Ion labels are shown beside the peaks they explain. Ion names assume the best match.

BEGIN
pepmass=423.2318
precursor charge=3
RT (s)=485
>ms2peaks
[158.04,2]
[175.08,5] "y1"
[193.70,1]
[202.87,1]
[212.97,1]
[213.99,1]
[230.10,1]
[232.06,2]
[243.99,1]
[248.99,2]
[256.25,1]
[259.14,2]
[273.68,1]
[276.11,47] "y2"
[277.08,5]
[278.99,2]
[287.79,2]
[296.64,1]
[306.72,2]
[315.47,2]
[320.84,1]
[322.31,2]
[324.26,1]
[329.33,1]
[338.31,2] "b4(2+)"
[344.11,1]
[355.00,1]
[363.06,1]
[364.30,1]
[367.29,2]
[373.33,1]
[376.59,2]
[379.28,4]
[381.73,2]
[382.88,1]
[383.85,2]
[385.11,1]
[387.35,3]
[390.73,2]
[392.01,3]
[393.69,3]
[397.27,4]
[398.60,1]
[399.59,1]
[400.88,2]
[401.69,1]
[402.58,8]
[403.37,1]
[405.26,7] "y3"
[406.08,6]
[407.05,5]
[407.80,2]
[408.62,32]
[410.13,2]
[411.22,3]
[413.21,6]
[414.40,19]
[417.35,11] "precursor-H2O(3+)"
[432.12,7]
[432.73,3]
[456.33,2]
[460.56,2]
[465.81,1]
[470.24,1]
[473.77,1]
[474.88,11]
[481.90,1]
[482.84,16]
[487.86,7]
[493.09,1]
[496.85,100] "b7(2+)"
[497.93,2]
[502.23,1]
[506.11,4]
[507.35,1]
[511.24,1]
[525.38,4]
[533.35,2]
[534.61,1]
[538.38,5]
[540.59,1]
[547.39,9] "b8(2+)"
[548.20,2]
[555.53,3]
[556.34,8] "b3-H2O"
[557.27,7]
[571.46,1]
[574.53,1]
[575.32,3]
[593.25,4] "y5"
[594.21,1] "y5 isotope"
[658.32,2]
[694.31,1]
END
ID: (tmt)-RTSTSTETR
Posterior probability: 99%
Calculated mass: 1266.6731 Da | Share of listed intensity explained: 43% | Cleavages seen: 4 of 8 | Source protein: Ribosomal protein S6 kinase alpha-5 (Rps6ka5, Q8C050) | Position in protein: 812-820 | Order not fixed by the main ion series: R1-T4, S5-T6

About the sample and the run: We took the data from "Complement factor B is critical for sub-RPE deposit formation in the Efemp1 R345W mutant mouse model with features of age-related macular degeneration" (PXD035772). Sample origin: Mus musculus. Digestion of the proteins employed trypsin. Run on Orbitrap Fusion Lumos, fragmented with CID. Fragment tolerance: 0.5 m/z.